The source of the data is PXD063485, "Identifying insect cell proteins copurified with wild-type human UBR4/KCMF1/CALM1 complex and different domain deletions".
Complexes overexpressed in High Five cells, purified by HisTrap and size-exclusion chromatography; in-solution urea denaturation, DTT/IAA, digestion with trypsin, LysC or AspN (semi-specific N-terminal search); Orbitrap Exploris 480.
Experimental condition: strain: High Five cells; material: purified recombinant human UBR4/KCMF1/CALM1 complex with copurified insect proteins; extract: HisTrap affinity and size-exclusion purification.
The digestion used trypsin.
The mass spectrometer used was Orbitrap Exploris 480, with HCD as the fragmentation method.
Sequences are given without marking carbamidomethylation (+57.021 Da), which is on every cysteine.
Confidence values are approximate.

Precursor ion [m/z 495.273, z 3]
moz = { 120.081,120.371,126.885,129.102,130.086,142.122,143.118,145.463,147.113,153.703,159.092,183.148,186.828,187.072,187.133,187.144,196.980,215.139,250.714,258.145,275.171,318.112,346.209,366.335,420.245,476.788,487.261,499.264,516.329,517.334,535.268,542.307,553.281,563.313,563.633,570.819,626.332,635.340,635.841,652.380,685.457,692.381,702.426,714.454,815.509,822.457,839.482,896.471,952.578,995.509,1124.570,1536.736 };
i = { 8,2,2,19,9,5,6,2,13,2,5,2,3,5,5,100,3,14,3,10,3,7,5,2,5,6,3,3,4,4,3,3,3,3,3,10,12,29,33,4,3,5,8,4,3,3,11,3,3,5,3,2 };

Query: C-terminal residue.
The residue is lysine (K).

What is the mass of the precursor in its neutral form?
1482.797 Da = 3 × (m/z − 1.00728).

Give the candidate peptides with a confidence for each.
TIEGMIHRTVAQK (confidence 99%)

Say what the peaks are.
147.113 = y1, 275.171 = y2, 346.209 = y3, 702.426 = y6, 839.482 = y7, 420.245 = y7^2, 476.788 = y8^2, 542.307 = y9^2, 570.819 = y10^2, 635.340 = y11^2, 215.139 = b2, 129.102 = y1-H2O, 130.086 = y1-NH3, 258.145 = y2-NH3, 822.457 = y7-NH3, 626.332 = y11-H2O^2, 187.144 = a2, 187.072 = internal EG, 318.112 = internal EGM, 635.841 = y11^2 iso1

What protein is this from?
Titin homolog (LOC113500926, A0A7E5WB68), residues 1179 to 1191.

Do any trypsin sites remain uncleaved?
1 missed: after R8.

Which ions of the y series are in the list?
y1, y2, y3, y6, y7, y8, y9, y10 and y11.

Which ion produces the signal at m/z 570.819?
mz=570.819; ion=y10^2; description=the last 10 residues (GMIHRTVAQK), charge 2+